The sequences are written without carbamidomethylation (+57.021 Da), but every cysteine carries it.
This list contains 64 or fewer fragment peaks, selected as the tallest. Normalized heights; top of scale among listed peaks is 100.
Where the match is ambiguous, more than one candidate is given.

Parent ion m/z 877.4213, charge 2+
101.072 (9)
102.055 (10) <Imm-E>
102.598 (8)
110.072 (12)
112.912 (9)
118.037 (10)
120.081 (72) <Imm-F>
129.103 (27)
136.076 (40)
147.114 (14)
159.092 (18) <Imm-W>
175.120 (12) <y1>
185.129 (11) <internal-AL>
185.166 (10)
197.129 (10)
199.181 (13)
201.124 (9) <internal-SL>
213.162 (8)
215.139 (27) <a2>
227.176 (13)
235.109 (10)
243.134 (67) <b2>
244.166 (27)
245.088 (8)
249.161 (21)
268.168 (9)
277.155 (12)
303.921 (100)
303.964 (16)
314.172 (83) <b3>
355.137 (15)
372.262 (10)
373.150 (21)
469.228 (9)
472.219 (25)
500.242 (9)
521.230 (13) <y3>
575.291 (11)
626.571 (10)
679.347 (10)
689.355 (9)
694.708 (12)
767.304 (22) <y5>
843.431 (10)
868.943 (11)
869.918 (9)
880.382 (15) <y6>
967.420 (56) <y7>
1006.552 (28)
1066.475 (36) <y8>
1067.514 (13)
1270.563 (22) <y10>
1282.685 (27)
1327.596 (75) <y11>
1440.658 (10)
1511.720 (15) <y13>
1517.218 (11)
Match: IEALGGFVSLMDCWR
Match probability: 0.99
Formula: C78H120N20O22S2
Calculated mass: 1752.8327 Da
Precursor error: -2.7 ppm
Bonds covered: 10 of 14
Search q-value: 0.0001
Species: Mus musculus
Measured neutral mass: 1752.828 Da
Stretches of unproven order: I1-E2, G6-F7, M11-D12, C13-W14

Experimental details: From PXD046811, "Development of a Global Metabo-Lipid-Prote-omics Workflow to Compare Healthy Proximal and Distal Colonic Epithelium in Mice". Sample organism: Mus musculus. Protein cleavage by trypsin. Fragmentation by HCD; spectra measured on Q Exactive HF-X.